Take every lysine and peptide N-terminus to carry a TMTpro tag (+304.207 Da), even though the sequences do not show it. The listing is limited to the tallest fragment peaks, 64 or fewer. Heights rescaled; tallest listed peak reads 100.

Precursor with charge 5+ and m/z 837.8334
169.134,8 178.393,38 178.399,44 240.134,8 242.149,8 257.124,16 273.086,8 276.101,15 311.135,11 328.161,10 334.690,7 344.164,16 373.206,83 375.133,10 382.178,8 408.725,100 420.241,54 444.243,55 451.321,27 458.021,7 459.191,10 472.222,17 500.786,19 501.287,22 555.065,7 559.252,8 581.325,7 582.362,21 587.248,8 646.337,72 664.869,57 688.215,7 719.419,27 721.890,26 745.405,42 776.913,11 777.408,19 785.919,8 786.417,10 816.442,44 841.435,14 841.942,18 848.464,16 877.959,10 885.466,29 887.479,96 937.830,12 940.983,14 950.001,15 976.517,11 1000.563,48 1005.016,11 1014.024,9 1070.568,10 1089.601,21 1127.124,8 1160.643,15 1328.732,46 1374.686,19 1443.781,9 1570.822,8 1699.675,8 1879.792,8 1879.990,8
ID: DPEVAAIMQDPVM(+15.99)QSILQQ(+0.98)AQQNPAALQEHMK (confidence 0.40); or DPEVAAIMQDPVM(+15.99)QSILQQAQQNPAALQEHMK isolated at M+1 (confidence 0.35); or DPEVAAIMQDPVM(+15.99)QSILQ(+0.98)QAQQNPAALQEHMK (confidence 0.10)
Protein match: Heat shock protein STI1 (STI1, P15705)
Observed mass: 4184.131 Da
Fragment annotation, assuming the first: 240.134 internal-PAA, 242.149 internal-LQ, 257.124 internal-QQ, 276.101 internal-M(+15.99)Q, 328.161 internal-AQQ, 344.164 internal-PVM(+15.99), 375.133 internal-MQD, 420.241 b1, 451.321 y1, 459.191 internal-DPVM(+15.99), 472.222 internal-PVM(+15.99)Q, 559.252 internal-PVM(+15.99)QS, 581.325 internal-PEVAAI, 582.362 y2, 646.337 b3, 664.869 y9 2+, 719.419 y3, 721.890 y10 2+, 745.405 b4, 776.913 y11-H2O 2+, 777.408 y11-NH3 2+, 785.919 y11 2+, 786.417 y11 2+ isotope, 816.442 b5, 841.435 y12-NH3 2+, 841.942 y12-NH3 2+ isotope, 848.464 y4, 885.466 y13 2+, 887.479 b6, 937.830 y22 3+, 940.983 y14-H2O 2+, 950.001 y14 2+, 976.517 y5, 1000.563 b7, 1005.016 y15-H2O 2+, 1014.024 y15 2+, 1070.568 y16 2+, 1089.601 y6, 1160.643 y7, 1328.732 y9, 1374.686 b10, 1570.822 b12

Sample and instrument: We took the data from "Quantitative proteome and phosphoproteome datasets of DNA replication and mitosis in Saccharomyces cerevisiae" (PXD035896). The sample material stems from Saccharomyces cerevisiae. Sample details: strain: W303; material: cells; genotype: wild type; medium: YEPD (yeast extract, peptone, glucose); method: TMT isobaric labelling. Proteolytic enzyme: trypsin. Precursors were fragmented using HCD.